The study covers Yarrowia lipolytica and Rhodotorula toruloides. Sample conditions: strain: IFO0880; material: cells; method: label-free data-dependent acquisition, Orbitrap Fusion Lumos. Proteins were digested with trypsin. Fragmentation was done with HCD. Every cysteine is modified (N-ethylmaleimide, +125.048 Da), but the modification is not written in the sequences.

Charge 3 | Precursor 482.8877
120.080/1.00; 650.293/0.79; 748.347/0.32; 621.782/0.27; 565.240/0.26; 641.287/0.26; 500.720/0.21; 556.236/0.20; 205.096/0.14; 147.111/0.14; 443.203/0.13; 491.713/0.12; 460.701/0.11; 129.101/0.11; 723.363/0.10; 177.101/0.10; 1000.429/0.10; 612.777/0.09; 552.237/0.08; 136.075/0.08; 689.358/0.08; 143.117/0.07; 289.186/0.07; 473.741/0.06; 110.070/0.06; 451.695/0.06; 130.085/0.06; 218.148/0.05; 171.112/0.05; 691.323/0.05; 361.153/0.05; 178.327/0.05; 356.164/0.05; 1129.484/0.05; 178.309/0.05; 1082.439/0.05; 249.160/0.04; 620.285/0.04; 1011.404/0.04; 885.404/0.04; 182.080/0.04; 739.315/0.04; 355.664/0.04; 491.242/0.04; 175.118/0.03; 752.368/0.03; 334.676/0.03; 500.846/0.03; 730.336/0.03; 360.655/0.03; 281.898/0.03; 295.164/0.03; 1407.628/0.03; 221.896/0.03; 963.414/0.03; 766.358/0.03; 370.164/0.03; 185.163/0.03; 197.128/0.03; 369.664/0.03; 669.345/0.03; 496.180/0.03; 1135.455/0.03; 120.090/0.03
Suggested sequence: FGLEDHGAESDAAK
Reliability: 99%
Molecular formula: C61H91N17O24 | Precursor error: -0.7 ppm | Intensity explained: 76% | Bonds covered: 12 of 13 | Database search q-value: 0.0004 | Observed mass: 1445.641 Da | Order not shown by the fragments: S10-D11
Fragment matches:
mz,ion
147.111,y1
218.148,y2
289.186,y3
491.242,y5
620.285,y6
691.323,y7
748.347,y8
885.404,y9
443.203,y9²⁺
1000.429,y10
500.720,y10²⁺
1129.484,y11
565.240,y11²⁺
621.782,y12²⁺
650.293,y13²⁺
205.096,b2
129.101,y1-H2O
130.085,y1-NH3
730.336,y8-H2O
491.713,y10-H2O²⁺
556.236,y11-H2O²⁺
612.777,y12-H2O²⁺
641.287,y13-H2O²⁺
369.664,b7-H2O²⁺
177.101,a2
143.117,int GL-CO
171.112,int GL
110.070,immonium H
120.080,immonium F